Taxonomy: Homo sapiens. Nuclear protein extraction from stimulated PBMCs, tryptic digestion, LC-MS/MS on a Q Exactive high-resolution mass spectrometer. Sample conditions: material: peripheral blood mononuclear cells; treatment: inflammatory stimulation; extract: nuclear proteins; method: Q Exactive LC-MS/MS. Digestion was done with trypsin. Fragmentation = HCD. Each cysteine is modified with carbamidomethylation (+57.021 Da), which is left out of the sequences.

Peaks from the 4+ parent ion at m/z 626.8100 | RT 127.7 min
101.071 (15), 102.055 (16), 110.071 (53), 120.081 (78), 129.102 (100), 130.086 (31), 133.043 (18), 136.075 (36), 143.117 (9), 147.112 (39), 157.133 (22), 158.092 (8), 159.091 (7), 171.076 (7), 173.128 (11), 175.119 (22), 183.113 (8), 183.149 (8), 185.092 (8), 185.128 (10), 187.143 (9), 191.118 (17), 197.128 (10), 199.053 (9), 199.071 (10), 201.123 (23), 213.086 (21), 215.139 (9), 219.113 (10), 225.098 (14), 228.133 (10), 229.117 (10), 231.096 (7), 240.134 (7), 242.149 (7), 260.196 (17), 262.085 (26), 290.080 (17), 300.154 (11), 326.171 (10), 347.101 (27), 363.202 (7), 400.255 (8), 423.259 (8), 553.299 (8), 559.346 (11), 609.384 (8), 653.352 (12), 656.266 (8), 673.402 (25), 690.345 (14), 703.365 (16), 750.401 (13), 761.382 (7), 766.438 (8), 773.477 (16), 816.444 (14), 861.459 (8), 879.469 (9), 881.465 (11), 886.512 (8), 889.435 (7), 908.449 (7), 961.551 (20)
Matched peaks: imm(E) = 102.055, imm(H) = 110.071, imm(F) = 120.081, y1-H2O = 129.102, y1-NH3 = 130.086, imm(C(cam)) = 133.043, imm(Y) = 136.075, y1 = 147.112, a2 = 191.118, b2 = 219.113, y2 = 260.196, int DLA = 300.154, int PDL = 326.171, y3 = 423.259, y5 = 653.352, y6 = 766.438, y7 = 881.465
Proposed peptide: FASHCLMNHPDLAKDLTEYLK at M+1
Confidence: fairly high
Alternatives: none
Modified residues: only the fixed ones; Formula: C111H171N29O33S2; Calculated monoisotopic mass: 2502.2036 Da; Bonds covered: 7 of 20; Neutral mass: 2503.211 Da (M+1 peak)